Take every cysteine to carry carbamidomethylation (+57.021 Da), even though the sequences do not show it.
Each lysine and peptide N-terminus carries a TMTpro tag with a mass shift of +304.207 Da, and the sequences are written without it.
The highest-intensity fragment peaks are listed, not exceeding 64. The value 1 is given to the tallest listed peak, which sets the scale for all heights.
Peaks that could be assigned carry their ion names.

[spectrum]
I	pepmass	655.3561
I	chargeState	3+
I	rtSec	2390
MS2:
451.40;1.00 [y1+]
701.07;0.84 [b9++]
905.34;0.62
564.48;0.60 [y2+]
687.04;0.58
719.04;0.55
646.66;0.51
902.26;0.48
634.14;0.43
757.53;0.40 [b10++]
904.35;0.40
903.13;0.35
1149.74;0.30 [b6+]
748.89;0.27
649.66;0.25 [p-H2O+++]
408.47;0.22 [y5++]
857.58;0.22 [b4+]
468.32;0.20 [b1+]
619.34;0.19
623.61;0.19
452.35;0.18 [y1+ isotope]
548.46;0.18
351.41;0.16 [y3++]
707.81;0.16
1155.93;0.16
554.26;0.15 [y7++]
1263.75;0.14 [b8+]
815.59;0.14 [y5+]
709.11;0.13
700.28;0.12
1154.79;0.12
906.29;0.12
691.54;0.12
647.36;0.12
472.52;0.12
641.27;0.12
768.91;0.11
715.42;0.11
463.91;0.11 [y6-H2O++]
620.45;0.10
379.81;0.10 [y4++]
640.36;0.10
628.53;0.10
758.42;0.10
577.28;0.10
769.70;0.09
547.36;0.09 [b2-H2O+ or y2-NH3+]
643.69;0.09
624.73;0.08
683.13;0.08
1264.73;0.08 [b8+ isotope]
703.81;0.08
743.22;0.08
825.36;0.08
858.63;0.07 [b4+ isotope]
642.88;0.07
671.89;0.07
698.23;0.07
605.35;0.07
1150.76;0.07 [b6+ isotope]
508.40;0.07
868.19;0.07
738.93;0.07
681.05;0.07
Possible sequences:
1. YPYEYEGGHIK (confidence 0.99)
PTMs: only the fixed ones
Molecular formula: C80[13C]14H136N16[15N]4O25
Calculated mass: 1963.0337 Da
Bond coverage: 7 of 10
Precursor neutral mass: 1963.046 Da
Order not shown by the fragments: P2-E4, Y5-E6

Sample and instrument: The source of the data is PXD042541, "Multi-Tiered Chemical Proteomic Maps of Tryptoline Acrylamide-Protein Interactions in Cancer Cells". Sample origin: Homo sapiens. Sample details: strain: Ramos; material: cells. The proteins underwent trypsin digestion. Frag. method: CID. Expect fragment mass errors of up to 0.5 m/z.